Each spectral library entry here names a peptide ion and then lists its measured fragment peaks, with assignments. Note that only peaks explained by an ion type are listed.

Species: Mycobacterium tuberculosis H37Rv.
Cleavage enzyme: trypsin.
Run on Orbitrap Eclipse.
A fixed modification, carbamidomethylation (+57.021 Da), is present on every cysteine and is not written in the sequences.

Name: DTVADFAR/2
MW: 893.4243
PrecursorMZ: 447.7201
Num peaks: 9
175.118 47 y1
189.086 31 a2
199.070 21 b2-H2O
217.081 18 b2
298.139 14 b3-H2O
393.224 54 y3
508.252 35 y4
579.290 100 y5
678.358 57 y6
Probability: 99%

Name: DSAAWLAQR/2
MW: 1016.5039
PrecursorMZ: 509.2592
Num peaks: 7
175.119 78 y1
185.056 45 b2-H2O
256.094 69 b3-H2O
374.215 48 y3
487.300 68 y4
673.381 100 y5
744.418 59 y6
Probability: 99%

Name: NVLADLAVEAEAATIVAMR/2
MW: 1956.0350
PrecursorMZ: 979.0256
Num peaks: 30
175.119 25 y1
186.123 90 a2
214.118 59 b2
300.156 42 int LAD
327.203 52 b3
343.161 8 int AEAA
360.173 8 y3-NH3
371.193 13 int ADLA
377.197 19 y3
385.246 8 int ATIV
398.240 17 b4
476.267 21 y4
513.268 28 b5
589.351 12 y5
626.351 12 b6
680.365 17 b7-NH3
690.398 16 y6
697.389 16 b7
761.435 24 y7
832.472 42 y8
961.513 41 y9
1032.551 73 y10
1143.586 11 y11-H2O
1161.594 100 y11
1260.662 84 y12
1331.699 76 y13
1332.703 79 y13 iso1
1444.783 18 y14
1559.811 12 y15
1560.813 17 y15 iso1
Probability: 99%